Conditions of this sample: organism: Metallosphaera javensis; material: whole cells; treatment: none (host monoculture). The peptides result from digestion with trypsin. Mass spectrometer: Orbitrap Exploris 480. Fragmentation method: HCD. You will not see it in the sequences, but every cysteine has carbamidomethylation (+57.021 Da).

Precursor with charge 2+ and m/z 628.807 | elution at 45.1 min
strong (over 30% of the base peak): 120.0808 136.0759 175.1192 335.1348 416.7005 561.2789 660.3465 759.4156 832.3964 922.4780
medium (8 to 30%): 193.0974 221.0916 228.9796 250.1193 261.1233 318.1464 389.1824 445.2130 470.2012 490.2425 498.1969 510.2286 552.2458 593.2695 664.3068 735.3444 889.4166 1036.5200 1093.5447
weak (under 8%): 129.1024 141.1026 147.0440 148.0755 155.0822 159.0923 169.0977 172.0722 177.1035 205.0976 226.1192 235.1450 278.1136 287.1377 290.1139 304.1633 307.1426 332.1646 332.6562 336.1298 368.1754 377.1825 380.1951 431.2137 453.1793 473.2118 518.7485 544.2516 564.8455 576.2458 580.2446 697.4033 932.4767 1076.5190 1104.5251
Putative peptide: YGNYVVAWER
Est. probability: 99%
PTMs: none
Backbone bonds with an ion: 9 of 9
Order not fixed by the main ion series: none
Ion assignments:
136.0759,imm(Y)
159.0923,imm(W)
172.0722,internal-GN
175.1192,y1
193.0974,a2
221.0916,b2
250.1193,internal-NY-CO
278.1136,internal-NY
287.1377,y2-NH3
304.1633,y2
307.1426,a3
335.1348,b3
377.1825,internal-NYV
470.2012,a4
473.2118,y3-NH3
490.2425,y3
498.1969,b4
544.2516,y4-NH3
561.2789,y4
580.2446,b5-NH3
660.3465,y5
759.4156,y6
922.4780,y7
1036.5200,y8
1076.5190,y9-NH3
1093.5447,y9